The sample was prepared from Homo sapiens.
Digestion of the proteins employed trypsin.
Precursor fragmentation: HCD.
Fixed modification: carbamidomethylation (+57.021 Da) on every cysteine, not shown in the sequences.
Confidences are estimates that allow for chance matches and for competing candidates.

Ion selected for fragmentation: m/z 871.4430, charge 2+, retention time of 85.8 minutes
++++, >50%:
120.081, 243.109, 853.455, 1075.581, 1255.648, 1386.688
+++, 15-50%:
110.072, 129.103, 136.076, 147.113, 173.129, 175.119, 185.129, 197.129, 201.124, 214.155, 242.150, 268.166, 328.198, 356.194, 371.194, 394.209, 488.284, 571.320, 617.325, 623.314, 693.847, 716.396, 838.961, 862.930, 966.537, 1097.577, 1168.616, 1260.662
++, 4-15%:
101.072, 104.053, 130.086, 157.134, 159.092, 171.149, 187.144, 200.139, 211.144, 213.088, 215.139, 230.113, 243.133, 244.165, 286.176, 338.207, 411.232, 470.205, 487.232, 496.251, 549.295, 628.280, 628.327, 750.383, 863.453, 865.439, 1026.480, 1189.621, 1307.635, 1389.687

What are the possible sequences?
AGNLMSAMLHVEALER
Probability correct: 0.99
Not ruled out: none

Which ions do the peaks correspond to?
{"175.119": "y1", "488.284": "y4", "617.325": "y5", "716.396": "y6", "853.455": "y7", "966.537": "y8", "1097.577": "y9", "549.295": "y9 2+", "1168.616": "y10", "1255.648": "y11", "628.327": "y11 2+", "1386.688": "y12", "693.847": "y12 2+", "750.383": "y13 2+", "243.109": "b3", "356.194": "b4", "487.232": "b5", "1026.480": "b10", "470.205": "b5-NH3", "628.280": "b7-NH3", "1307.635": "b13-H2O", "101.072": "a2", "328.198": "a4", "862.930": "precursor-NH3 2+", "157.134": "int(AL-CO)", "185.129": "int(AL)", "215.139": "int(LE-CO)", "243.133": "int(LE)", "104.053": "Imm-M", "110.072": "Imm-H"}

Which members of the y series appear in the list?
y1, y4, y5, y6, y7, y8, y9, y10, y11, y12 and y13.

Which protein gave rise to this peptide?
Pentatricopeptide repeat-containing protein 1, mitochondrial (PTCD1, O75127), residues 371 to 386.